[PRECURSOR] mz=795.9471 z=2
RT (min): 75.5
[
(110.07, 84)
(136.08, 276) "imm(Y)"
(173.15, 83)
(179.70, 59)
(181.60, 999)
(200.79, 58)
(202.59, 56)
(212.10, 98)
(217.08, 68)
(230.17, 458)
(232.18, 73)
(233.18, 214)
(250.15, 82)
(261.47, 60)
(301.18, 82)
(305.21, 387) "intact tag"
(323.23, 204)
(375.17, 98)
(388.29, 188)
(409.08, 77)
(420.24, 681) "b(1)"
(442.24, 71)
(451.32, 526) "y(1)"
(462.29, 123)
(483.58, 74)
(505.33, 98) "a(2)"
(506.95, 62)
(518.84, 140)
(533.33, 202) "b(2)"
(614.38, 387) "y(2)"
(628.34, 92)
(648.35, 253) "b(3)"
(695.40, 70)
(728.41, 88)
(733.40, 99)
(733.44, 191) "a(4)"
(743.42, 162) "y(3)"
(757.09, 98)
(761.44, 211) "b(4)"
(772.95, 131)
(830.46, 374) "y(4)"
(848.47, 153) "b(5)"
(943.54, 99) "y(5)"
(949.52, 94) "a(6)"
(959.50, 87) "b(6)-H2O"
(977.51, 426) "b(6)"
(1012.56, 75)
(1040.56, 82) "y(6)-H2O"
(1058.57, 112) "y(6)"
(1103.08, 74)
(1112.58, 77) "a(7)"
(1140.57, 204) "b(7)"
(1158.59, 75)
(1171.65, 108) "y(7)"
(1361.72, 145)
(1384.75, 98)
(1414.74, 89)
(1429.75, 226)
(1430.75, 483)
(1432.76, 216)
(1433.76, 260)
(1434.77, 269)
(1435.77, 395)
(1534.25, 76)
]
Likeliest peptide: (+304.21)-DIS(+27.99)LSEYK(+304.21) (confidence 0.90)
Formula: C59[13C]14H117N11[15N]4O23; Precursor error: -0.1 ppm; Explained intensity: 44%; Cleavages seen: 7 of 7; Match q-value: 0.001; Protein match: Peroxiredoxin-1 (Prdx1, P35700); Position in protein: 28-35; Order taken from the database: none

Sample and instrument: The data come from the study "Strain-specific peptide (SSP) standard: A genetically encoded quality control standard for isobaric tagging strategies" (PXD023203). Derived from Mus musculus. Experimental condition: material: liver; mixed channels: liver from 8 mouse strains (129S1/SvImJ, A/J, C57BL/6J, CAST/EiJ, NOD/ShiLtJ, NZO/HlLtJ, PWK/PhJ, WSB/EiJ). Proteolytic enzyme: trypsin. Instrument: Orbitrap Eclipse (fragmentation by HCD).